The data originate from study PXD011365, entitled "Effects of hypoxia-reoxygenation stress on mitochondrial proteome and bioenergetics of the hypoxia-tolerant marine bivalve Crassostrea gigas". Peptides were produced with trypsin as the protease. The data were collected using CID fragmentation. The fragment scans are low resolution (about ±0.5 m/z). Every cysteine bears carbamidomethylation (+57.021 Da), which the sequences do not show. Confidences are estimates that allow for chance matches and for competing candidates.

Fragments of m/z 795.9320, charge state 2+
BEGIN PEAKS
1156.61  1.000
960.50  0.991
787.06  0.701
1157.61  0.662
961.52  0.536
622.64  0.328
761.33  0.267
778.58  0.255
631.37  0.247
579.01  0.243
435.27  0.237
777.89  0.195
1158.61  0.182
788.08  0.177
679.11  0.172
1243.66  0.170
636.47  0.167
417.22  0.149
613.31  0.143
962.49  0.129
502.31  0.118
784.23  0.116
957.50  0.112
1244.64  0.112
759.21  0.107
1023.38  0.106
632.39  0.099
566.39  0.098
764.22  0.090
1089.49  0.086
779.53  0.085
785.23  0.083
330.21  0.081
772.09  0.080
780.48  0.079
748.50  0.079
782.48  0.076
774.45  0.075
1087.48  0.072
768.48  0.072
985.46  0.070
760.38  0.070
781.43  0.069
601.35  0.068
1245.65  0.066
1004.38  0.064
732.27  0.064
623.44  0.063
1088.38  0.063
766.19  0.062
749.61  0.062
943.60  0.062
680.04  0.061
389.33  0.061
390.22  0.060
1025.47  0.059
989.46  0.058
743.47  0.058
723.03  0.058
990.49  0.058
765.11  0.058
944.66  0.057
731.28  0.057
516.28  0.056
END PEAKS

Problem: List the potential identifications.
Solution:
* FSLSPVPDFVLNQK (99%)

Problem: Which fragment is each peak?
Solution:
b3-H2O 330.21
y3 389.33
b4-H2O 417.22
b4 435.27
y4 502.31
y10^2 579.01
y5 601.35
b6-H2O 613.31
y11^2 622.64
b6 631.37
b6+i 632.39
y12^2 679.11
y6 748.50
precursor-H2O^2 787.06
y8 960.50
y8+i 961.52
b9 990.49
b10 1089.49
y10 1156.61
y10+i 1157.61
y11 1243.66
y11+i 1244.64

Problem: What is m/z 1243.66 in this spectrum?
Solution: m/z 1243.66 is labelled y11, which refers to the last 11 residues (SPVPDFVLNQK), charge 1+.

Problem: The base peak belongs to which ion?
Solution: That peak, m/z 1156.61, is y10: the last 10 residues (PVPDFVLNQK), charge 1+.

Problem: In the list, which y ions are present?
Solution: y3, y4, y5, y6, y8, y10, y11 and y12.